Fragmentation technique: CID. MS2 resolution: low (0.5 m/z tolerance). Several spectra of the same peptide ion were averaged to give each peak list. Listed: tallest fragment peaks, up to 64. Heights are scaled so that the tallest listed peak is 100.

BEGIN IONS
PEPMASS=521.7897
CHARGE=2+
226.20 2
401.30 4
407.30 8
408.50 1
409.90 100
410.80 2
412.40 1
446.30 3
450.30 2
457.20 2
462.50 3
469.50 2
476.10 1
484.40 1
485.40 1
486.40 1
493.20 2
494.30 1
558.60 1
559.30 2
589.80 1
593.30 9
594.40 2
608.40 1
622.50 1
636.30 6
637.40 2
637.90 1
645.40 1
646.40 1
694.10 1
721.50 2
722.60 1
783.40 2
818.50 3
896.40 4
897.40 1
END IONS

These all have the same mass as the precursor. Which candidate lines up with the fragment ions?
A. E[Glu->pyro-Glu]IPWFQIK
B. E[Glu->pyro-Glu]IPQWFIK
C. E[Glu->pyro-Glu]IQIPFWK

Answer: B
Matched b and y fragment ions: 5 for A, 9 for B and 3 for C.

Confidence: 99%
Assignments: 407.30 [y3] | 593.30 [y4] | 818.50 [y6] | 409.90 [y6++] | 636.30 [b5] | 896.40 [b7] | 594.40 [y4 isotope] | 637.40 [b5 isotope] | 897.40 [b7 isotope]